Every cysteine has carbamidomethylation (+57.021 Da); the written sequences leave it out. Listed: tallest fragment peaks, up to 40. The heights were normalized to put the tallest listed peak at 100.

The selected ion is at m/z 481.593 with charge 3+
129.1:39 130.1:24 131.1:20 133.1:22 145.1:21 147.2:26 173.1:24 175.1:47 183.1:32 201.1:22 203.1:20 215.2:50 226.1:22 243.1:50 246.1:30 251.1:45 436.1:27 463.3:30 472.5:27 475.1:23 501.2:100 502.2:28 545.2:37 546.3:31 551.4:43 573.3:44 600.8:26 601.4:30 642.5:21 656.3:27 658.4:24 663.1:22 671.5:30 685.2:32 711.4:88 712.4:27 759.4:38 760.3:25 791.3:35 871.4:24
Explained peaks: 501.2 (y4) | 711.4 (y6) | 215.2 (a2) | 243.1 (b2) | 175.1 (y1) | 251.1 (y4^2) | 551.4 (y9^2) | 502.2 (y4 M+1) | 656.3 (y11-H2O^2) | 436.1 (y7^2) | 712.4 (y6 M+1) | 600.8 (y10^2) | 871.4 (y7)
Putative IDs:
1) IEVTECPIPTKR (near certain)
Molecular formula: C62H107N17O20S
Calculated mass: 1441.7599 Da
Matched intensity: 44%
Bonds covered: 6 of 11
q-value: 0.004
Taxon: Mus musculus
Stretches of unproven order: I1-E2, T4-E5, P7-I8, P9-K11

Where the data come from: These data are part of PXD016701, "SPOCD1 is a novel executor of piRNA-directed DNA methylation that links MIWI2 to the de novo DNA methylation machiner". The sample was obtained from Mus musculus. Conditions of this sample: material: foetal testis; time: embryonic day 16.5; genotype: Spocd1 HA-tagged (Spocd1HA/+); treatment: benzonase; extract: anti-HA immunoprecipitation. The peptides come from proteins digested with trypsin. Data were collected with HCD fragmentation on Orbitrap Fusion Lumos. Expect fragment mass errors of up to 0.5 m/z.